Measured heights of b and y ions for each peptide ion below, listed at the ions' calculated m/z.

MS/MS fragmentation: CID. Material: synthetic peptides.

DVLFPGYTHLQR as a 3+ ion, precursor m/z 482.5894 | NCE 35
152.092   1 y(2)^2
175.119   1 y(1)
215.103   60 b(2)
277.164   1 y(4)^2
303.178   2 y(2)
327.688   2 y(5)^2
328.187   41 b(3)
409.219   2 y(6)^2
416.262   4 y(3)
437.730   5 y(7)^2
475.255   4 b(4)
486.257   11 y(8)^2
515.753   1 b(9)^2
553.320   7 y(4)
559.791   100 y(9)^2
572.295   1 b(10)^2
572.308   1 b(5)
629.329   1 b(6)
636.325   1 b(11)^2
654.368   6 y(5)
665.867   1 y(11)^2
792.393   1 b(7)
817.432   2 y(6)
874.453   3 y(7)
893.440   1 b(8)
971.506   1 y(8)
1118.574   1 y(9)

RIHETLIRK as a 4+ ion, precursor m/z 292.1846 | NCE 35
101.743   4 y(2)^3
147.113   19 y(1)
152.111   1 y(2)^2
177.132   1 y(4)^3
179.436   1 b(4)^3
204.129   45 b(3)^2
208.653   6 y(3)^2
213.119   16 b(5)^3
250.813   2 b(6)^3
253.829   1 y(6)^3
265.195   10 y(4)^2
268.651   24 b(4)^2
270.192   31 b(2)
299.515   5 y(7)^3
303.214   18 y(2)
315.719   20 y(5)^2
319.174   29 b(5)^2
340.542   100 b(8)^3
375.716   7 b(6)^2
380.240   27 y(6)^2
407.251   23 b(3)
416.298   22 y(3)
432.259   2 b(7)^2
448.769   8 y(7)^2
505.311   1 y(8)^2
529.382   2 y(4)
536.294   1 b(4)
630.430   1 y(5)
637.342   1 b(5)

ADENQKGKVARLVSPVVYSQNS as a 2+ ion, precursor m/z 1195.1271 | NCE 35
348.151   1 y(3)
430.157   2 b(4)
435.183   2 y(4)
558.215   5 b(5)
598.247   9 y(5)
599.320   2 b(11)^2
655.862   1 b(12)^2
686.310   3 b(6)
697.315   5 y(6)
705.397   2 b(13)^2
710.383   1 y(13)^2
743.332   4 b(7)
748.913   2 b(14)^2
796.384   1 y(7)
797.439   2 b(15)^2
823.965   1 y(15)^2
846.973   9 b(16)^2
852.476   1 y(16)^2
871.427   7 b(8)
893.436   24 y(8)
896.507   31 b(17)^2
916.523   5 y(17)^2
970.495   9 b(9)
978.039   55 b(18)^2
980.468   24 y(9)
980.552   24 y(18)^2
1021.555   14 b(19)^2
1037.574   20 y(19)^2
1041.532   7 b(10)
1079.537   3 y(10)
1085.584   35 b(20)^2
1102.095   100 y(20)^2
1142.606   36 b(21)^2
1159.609   3 y(21)^2
1197.633   2 b(11)
1310.718   14 b(12)
1348.722   12 y(12)
1409.786   75 b(13)
1419.759   23 y(13)
1496.818   20 b(14)
1518.828   17 y(14)
1593.871   1 b(15)
1646.922   7 y(15)
1692.939   18 b(16)
1703.944   27 y(16)
1792.008   26 b(17)
1832.039   3 y(17)
1955.071   5 b(18)
1960.097   1 y(18)

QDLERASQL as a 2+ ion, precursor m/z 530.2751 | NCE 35
244.093   13 b(2)
260.160   17 y(2)
321.664   1 b(5)^2
347.193   13 y(3)
352.190   1 y(6)^2
357.177   10 b(3)
357.182   10 b(6)^2
400.698   13 b(7)^2
408.732   8 y(7)^2
418.230   9 y(4)
464.728   100 b(8)^2
466.246   3 y(8)^2
486.219   10 b(4)
574.331   26 y(5)
642.321   8 b(5)
703.373   22 y(6)
713.358   15 b(6)
800.390   20 b(7)
816.457   26 y(7)
928.448   4 b(8)
931.484   2 y(8)

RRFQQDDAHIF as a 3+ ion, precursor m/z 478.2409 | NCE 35
157.108   1 b(2)^2
166.086   3 y(1)
230.643   1 b(3)^2
244.137   1 y(4)^2
279.170   7 y(2)
294.672   1 b(4)^2
301.650   1 y(5)^2
313.210   1 b(2)
358.701   1 b(5)^2
359.164   1 y(6)^2
416.215   7 b(6)^2
416.229   7 y(3)
423.193   26 y(7)^2
460.278   4 b(3)
473.728   2 b(7)^2
487.222   3 y(8)^2
487.266   3 y(4)
509.247   21 b(8)^2
560.757   1 y(9)^2
577.776   100 b(9)^2
588.336   1 b(4)
602.293   1 y(5)
634.318   4 b(10)^2
716.395   1 b(5)
717.320   1 y(6)
831.422   1 b(6)
845.379   1 y(7)
946.449   1 b(7)
973.437   1 y(8)
1017.486   1 b(8)
1120.506   1 y(9)